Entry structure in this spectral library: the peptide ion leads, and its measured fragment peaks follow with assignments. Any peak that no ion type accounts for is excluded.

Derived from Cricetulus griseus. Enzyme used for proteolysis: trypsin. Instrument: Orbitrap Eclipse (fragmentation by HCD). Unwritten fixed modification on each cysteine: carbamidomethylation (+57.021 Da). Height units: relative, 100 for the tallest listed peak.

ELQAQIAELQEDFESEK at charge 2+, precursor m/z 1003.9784
peak 200.103 12.4 [int. QA]
peak 215.138 10.0 [a2]
peak 225.122 10.1 [b2-H2O]
peak 328.162 8.7 [int. QAQ]
peak 353.181 45.6 [b3-H2O]
peak 363.186 13.9 [y3]
peak 371.192 24.3 [b3]
peak 424.217 24.2 [b4-H2O]
peak 441.242 9.1 [int. LQAQ]
peak 442.230 17.2 [b4]
peak 492.227 8.9 [y4]
peak 552.277 15.3 [b5-H2O]
peak 570.285 18.3 [b5]
peak 639.295 12.4 [y5]
peak 665.357 10.4 [b6-H2O]
peak 683.368 13.5 [b6]
peak 883.357 18.3 [y7]
peak 1011.423 25.6 [y8]
peak 1124.509 31.9 [y9]
peak 1253.553 37.0 [y10]
peak 1324.585 100.0 [y11]
peak 1437.669 51.8 [y12]
peak 1565.731 18.6 [y13]
peak 1636.763 28.0 [y14]
Conf.: 0.99